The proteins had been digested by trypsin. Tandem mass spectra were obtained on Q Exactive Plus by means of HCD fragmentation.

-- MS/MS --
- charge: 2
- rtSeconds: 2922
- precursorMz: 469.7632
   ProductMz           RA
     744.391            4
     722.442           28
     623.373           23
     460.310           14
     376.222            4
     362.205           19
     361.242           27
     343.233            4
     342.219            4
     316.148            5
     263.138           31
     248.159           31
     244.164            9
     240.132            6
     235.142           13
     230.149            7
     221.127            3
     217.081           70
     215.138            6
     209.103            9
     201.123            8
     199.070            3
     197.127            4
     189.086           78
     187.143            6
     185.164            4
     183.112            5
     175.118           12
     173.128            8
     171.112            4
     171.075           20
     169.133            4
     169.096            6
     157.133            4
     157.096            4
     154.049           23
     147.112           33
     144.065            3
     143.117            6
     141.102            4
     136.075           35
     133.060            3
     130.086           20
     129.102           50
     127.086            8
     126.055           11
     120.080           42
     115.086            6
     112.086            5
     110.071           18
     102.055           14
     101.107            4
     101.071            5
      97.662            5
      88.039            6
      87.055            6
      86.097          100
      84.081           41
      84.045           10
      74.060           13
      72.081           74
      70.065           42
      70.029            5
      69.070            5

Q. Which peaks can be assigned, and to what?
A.
y1 +K 147.112
y2 +T 248.159
y3 +L 361.242
y4 +V 460.310
y5 +Y 623.373
y6 +V 722.442
b2 +SE 217.081
b3 +V 316.148
y1-H2O 129.102
y1-NH3 130.086
y2-H2O 230.149
y3-H2O 343.233
b2-H2O 199.070
a2 189.086
LT-CO internal 187.143
LT-H2O internal 197.127
LT internal 215.138
VY-CO internal 235.142
VY internal 263.138
VYV internal 362.205
YVL internal 376.222
immonium V 72.081
immonium T 74.060
immonium E-H2O 84.045
immonium K-NH3 84.081
immonium L/I 86.097
immonium K 101.107
immonium E 102.055
immonium Y 136.075

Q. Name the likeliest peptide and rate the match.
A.
* SEVYVLTK	99%

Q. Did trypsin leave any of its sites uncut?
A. It has none.

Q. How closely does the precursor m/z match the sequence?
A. Expected m/z 469.7633; deviation -0.2 ppm.

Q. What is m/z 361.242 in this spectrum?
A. The ion y3 accounts for m/z 361.242: the last 3 residues (LTK), charge 1+.